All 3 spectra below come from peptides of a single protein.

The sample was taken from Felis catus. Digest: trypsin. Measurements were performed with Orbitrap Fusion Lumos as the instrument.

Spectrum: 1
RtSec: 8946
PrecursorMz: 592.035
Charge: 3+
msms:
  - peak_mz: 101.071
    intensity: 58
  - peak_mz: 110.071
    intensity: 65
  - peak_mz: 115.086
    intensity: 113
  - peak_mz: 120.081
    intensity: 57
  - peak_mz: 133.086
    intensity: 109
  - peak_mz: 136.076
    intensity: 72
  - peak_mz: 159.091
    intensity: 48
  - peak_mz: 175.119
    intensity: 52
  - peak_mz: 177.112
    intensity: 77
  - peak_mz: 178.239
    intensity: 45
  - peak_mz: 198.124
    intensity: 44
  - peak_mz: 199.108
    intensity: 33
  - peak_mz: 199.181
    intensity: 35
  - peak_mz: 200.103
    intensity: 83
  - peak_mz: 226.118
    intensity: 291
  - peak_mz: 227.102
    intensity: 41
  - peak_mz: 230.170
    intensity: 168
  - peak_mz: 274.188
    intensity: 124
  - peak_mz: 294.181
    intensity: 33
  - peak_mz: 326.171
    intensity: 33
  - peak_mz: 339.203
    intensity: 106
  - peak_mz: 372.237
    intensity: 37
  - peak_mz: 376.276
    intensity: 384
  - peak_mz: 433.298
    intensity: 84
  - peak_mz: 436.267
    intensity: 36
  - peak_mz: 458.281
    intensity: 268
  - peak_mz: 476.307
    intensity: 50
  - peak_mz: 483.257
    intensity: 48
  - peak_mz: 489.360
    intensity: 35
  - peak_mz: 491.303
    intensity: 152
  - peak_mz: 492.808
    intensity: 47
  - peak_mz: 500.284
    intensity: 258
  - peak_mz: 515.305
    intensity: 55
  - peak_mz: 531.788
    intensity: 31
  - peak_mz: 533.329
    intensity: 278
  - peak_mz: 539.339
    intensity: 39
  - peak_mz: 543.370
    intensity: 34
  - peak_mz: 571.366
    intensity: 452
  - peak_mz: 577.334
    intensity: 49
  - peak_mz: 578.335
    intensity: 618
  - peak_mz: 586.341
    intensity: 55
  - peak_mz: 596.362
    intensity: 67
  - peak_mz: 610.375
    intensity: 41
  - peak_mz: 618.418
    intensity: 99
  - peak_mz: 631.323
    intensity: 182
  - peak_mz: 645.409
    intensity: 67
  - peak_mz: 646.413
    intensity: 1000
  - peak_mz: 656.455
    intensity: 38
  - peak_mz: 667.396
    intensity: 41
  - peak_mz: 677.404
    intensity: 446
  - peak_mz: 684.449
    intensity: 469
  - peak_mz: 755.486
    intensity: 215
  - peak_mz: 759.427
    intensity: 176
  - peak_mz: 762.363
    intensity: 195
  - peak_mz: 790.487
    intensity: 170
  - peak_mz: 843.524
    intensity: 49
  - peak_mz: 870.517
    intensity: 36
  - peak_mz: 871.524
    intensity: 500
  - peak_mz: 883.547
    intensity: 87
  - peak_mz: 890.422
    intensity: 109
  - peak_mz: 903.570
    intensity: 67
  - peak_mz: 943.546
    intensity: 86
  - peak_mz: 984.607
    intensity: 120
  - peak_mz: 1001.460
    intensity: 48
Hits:
#1 [TMT6plex]-FVGIPQLLVSDK[TMT6plex] | 0.99
Marked peaks:
* 101.071 = imm Q
* 120.081 = imm F
* 198.124 = internal PQ-CO
* 226.118 = internal PQ
* 230.170 = whole tag
* 339.203 = y4++
* 376.276 = y1
* 476.307 = b2
* 491.303 = y2
* 533.329 = b3
* 578.335 = y3
* 618.418 = a4
* 646.413 = b4
* 677.404 = y4
* 790.487 = y5
* 843.524 = a6
* 871.524 = b6
* 903.570 = y6
* 984.607 = b7

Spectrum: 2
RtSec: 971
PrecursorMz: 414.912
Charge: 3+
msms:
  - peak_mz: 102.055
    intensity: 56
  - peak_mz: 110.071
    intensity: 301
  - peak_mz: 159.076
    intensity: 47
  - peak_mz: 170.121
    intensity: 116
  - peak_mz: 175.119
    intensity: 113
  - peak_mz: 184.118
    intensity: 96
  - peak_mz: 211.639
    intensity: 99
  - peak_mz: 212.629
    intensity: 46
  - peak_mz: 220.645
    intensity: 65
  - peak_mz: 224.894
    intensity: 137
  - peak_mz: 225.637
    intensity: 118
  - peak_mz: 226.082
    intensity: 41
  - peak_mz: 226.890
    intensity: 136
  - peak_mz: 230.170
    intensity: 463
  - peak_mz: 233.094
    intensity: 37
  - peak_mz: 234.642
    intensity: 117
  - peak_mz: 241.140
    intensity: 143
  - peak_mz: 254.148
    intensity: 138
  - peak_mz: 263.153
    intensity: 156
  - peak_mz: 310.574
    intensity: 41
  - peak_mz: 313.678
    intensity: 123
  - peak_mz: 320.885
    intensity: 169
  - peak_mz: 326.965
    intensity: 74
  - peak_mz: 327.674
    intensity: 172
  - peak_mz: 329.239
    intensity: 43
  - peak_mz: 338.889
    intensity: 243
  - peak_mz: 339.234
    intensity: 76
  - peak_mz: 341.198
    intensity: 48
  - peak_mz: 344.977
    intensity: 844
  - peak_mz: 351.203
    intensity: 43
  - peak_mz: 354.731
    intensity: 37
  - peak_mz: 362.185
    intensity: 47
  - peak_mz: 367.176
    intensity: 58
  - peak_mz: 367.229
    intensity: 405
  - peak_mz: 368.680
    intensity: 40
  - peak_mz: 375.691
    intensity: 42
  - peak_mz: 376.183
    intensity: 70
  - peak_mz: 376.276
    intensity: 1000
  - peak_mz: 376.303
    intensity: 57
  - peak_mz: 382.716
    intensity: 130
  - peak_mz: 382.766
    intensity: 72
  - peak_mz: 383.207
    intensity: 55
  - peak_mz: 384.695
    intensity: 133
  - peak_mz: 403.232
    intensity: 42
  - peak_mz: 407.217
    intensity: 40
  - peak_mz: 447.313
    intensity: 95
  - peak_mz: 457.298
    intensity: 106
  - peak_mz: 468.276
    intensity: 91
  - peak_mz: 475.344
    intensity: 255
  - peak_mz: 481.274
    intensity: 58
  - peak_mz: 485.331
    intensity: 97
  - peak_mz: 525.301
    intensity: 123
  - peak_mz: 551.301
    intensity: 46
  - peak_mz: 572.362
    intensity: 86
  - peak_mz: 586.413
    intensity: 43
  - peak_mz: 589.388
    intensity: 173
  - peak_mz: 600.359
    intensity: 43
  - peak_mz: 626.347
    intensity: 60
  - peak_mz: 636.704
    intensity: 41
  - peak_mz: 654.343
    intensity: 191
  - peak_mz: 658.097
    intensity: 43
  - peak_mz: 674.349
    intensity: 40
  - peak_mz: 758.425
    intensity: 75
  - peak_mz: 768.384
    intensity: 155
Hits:
#1 [TMT6plex]-HTGENVK[TMT6plex] | 0.99
Marked peaks:
* 102.055 = imm E
* 110.071 = imm H
* 159.076 = internal TG
* 184.118 = b1++
* 225.637 = b2-H2O++
* 230.170 = whole tag
* 234.642 = b2++
* 254.148 = b3-H2O++
* 263.153 = b3++
* 327.674 = b4++
* 339.234 = a1
* 351.203 = y4-NH3++
* 367.229 = b1
* 375.691 = b5-H2O++
* 376.183 = b5-NH3++
* 376.276 = y1
* 384.695 = b5++
* 468.276 = b2
* 475.344 = y2
* 525.301 = b3
* 572.362 = y3-NH3
* 589.388 = y3
* 626.347 = a4
* 654.343 = b4
* 758.425 = y5-NH3
* 768.384 = b5

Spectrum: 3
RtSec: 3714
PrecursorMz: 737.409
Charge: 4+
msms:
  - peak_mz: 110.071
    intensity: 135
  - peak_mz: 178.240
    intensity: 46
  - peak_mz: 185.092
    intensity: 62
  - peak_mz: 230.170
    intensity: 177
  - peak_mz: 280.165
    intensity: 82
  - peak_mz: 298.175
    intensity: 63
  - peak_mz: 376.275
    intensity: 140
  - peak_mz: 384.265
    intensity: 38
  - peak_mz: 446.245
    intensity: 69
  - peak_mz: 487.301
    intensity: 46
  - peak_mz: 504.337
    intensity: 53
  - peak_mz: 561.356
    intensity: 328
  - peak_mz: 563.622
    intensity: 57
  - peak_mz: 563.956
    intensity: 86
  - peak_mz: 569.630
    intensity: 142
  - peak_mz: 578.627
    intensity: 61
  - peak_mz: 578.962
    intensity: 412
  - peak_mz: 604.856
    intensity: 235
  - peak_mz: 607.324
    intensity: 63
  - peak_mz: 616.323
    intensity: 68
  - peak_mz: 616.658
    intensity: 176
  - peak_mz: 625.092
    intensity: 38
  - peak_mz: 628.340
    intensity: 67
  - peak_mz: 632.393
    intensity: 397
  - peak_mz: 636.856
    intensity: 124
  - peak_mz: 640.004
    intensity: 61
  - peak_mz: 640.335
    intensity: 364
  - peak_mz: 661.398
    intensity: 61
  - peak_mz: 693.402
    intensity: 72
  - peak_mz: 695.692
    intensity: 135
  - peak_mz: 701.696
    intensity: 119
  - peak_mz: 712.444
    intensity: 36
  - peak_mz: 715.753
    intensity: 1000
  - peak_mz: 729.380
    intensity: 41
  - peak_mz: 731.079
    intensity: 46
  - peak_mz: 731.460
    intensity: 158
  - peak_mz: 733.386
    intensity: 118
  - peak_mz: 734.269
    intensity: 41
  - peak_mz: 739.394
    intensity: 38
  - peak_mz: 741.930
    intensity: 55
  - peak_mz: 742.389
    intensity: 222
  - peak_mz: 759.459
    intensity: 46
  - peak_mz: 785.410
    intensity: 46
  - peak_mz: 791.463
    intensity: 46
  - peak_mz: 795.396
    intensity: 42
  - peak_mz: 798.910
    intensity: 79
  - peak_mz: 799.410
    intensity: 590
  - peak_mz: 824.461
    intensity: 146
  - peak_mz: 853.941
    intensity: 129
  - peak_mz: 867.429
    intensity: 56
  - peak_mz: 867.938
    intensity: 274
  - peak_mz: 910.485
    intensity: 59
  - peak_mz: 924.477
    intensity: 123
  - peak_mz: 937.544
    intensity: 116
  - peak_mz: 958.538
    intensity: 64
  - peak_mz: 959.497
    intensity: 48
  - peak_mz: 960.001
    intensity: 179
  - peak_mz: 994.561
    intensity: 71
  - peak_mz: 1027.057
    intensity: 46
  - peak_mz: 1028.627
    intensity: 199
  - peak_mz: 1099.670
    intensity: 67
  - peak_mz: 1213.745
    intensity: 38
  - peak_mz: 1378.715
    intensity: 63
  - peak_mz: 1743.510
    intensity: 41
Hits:
#1 [TMT6plex]-TDTAESYK[TMT6plex]ENHLAPSLVAGQK[TMT6plex] | 0.99
Marked peaks:
* 110.071 = imm H
* 185.092 = internal PS
* 230.170 = whole tag
* 280.165 = internal PSL-H2O
* 298.175 = internal PSL
* 376.275 = y1
* 446.245 = b2
* 487.301 = y2-NH3
* 504.337 = y2
* 561.356 = y3
* 578.962 = b11+++
* 616.658 = b12+++
* 632.393 = y4
* 640.335 = b13+++
* 701.696 = b15+++
* 731.460 = y5
* 733.386 = b9-H2O++
* 739.394 = b16+++
* 742.389 = b9++
* 799.410 = b10++
* 867.938 = b11++
* 924.477 = b12++
* 960.001 = b13++
* 1028.627 = y8
* 1099.670 = y9

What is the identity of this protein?
Cordon-bleu ubiquitin-like domain-containing protein (COBLL1, A0ABI7ZK83).

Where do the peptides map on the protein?
TDTAESYKENHLAPSLVAGQK (699-719), HTGENVK (898-904), FVGIPQLLVSDK (1160-1171).

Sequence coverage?
Coverage by residue: 40 of 1258 (3%).